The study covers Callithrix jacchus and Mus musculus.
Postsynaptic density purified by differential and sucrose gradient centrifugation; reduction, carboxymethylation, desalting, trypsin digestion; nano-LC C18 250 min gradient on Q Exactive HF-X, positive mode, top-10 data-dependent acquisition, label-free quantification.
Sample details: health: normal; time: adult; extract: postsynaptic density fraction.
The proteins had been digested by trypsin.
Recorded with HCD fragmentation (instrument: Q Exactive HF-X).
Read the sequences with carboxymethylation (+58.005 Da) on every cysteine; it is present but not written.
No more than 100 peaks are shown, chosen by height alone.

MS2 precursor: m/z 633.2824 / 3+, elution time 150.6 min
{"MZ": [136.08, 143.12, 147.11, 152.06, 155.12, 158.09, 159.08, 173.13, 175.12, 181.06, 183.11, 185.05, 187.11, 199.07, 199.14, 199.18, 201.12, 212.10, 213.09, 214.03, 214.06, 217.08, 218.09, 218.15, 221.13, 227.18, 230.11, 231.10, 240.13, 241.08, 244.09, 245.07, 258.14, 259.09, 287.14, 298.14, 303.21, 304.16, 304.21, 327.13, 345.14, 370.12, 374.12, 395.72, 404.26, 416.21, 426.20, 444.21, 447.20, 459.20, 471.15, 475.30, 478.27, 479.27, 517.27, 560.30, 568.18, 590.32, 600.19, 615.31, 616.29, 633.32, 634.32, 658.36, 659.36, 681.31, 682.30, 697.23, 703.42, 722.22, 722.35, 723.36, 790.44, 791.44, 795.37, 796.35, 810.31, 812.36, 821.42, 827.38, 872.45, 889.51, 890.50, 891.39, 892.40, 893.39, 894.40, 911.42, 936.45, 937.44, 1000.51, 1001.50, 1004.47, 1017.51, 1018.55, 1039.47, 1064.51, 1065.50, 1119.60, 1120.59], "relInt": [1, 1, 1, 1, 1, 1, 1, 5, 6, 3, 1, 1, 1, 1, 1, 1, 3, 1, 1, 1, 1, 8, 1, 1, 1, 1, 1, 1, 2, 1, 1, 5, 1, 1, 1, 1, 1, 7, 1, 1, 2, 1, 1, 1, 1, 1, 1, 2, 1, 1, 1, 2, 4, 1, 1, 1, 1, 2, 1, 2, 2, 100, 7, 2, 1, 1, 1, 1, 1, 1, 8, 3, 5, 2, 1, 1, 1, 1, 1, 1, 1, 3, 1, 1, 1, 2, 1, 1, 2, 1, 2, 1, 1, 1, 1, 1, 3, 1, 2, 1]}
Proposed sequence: DEEEEM[Oxidation]TEVSLDATKR
Est. probability: 99%
PTMs: oxidation on M6; Molecular formula: C75H124N20O35S; Calculated monoisotopic mass: 1896.8259 Da; Precursor error: -0.3 ppm; Bond coverage: 11 of 15; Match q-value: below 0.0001; Taxon: Callithrix jacchus; Observed mass: 1896.825 Da; Stretches of unproven order: D1-E2, E4-M6, S10-L11
Explained peaks: 217.08 = a2 | 175.12 = y1 | 245.07 = b2 | 790.44 = y7 | 889.51 = y8 | 590.32 = y5 | 791.44 = y7+i | 475.30 = y4 | 1119.60 = y10 | 1018.55 = y9 | 374.12 = b3 | 827.38 = y14^2 | 416.21 = int. DATK | 303.21 = y2 | 395.72 = y7^2 | 404.26 = y3 | 158.09 = y1-17 | 218.09 = a2+i | 560.30 = y10^2
Probable second peptide in the scan: VTGADVPM[Oxidation]PYAK (2+, m/z 632.82): 147.11 = y1 | 201.12 = b2 | 218.15 = y2 | 258.14 = b3 | 444.21 = b5 | 478.27 = y4 | 722.35 = y6 | 821.42 = y7 | 1064.51 = y10